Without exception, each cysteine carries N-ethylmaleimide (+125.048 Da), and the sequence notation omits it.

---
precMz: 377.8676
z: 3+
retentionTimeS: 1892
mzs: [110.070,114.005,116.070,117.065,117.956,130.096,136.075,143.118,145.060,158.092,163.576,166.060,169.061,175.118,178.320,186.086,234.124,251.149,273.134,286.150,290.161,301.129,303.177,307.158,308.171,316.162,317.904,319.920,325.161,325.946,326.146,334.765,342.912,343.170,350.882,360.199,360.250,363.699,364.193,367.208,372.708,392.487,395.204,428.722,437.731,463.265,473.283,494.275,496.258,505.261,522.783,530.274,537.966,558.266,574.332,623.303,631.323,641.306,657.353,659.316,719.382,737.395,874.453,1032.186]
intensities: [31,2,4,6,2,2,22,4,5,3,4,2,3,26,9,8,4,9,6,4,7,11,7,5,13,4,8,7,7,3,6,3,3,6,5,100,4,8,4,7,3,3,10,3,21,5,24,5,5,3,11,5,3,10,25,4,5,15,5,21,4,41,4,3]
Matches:
1. SGLHYTIGQR (confidence 99%)
Modifications: none; Theoretical neutral mass: 1130.5833 Da; Observed mass: 1130.581 Da; Order not shown by the fragments: none
Assigned peaks:
mz,ion
110.070,immonium H
117.065,a2
136.075,immonium Y
145.060,b2
158.092,y1-NH3
175.118,y1
186.086,internal GQ
251.149,internal LH
273.134,internal HY-CO
286.150,y2-NH3
301.129,internal HY
303.177,y2
308.171,internal GLH
343.170,y3-NH3
360.199,y3
367.208,a4
395.204,b4
428.722,y7-H2O²⁺
437.731,y7²⁺
473.283,y4
494.275,y8²⁺
522.783,y9²⁺
530.274,a5
558.266,b5
574.332,y5
631.323,a6
641.306,b6-H2O
659.316,b6
719.382,y6-H2O
737.395,y6
874.453,y7

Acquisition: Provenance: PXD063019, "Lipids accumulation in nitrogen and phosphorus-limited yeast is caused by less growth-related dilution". Species listed for the study: Yarrowia lipolytica and Rhodotorula toruloides. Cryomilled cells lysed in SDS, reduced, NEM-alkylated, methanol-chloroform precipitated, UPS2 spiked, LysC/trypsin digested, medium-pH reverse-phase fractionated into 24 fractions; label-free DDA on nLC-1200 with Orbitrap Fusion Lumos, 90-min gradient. Experimental condition: strain: IFO0880; material: cells; method: label-free data-dependent acquisition, Orbitrap Fusion Lumos. Digestion of the proteins employed trypsin. Acquired with HCD fragmentation.